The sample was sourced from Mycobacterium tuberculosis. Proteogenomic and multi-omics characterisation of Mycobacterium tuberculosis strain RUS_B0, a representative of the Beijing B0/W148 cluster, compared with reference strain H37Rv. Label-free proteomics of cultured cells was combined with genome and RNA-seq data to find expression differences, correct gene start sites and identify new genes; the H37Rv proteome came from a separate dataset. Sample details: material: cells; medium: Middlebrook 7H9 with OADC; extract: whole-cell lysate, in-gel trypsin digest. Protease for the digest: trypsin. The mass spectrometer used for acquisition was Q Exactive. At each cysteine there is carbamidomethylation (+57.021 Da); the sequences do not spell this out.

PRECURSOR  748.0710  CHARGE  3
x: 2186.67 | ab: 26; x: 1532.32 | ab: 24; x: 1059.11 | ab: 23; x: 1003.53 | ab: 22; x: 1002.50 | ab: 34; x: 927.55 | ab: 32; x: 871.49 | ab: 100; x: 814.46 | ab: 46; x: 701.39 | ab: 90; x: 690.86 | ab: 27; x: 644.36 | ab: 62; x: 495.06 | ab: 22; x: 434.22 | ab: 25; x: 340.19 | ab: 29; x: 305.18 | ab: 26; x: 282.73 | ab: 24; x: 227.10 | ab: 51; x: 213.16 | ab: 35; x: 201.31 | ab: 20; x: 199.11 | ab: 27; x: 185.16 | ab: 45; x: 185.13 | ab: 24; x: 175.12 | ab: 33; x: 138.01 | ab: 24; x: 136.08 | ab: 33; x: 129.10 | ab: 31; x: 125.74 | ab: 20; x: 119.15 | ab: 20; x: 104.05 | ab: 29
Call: IVSTGVSGLSPEIMGLGPIEASK (confidence 90%)
Molecular formula: C98H168N24O33S; Precursor error: -0.7 ppm; Intensity explained: 59%; Backbone bonds with an ion: 7 of 22; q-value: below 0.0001; Residues whose order the peaks leave open: I1-V2, S3-S7, S10-M14, G15-I19, A21-K23
Annotated peaks:
| m/z | ion |
|---|---|
| 305.18 | y3 |
| 434.22 | y4 |
| 871.49 | y9 |
| 213.16 | b2 |
| 644.36 | b7 |
| 701.39 | b8 |
| 814.46 | b9 |
| 129.10 | y1-H2O |
| 185.16 | a2 |
| 199.11 | int. PE-CO |
| 227.10 | int. PE |
| 340.19 | int. PEI |
| 104.05 | imm. M |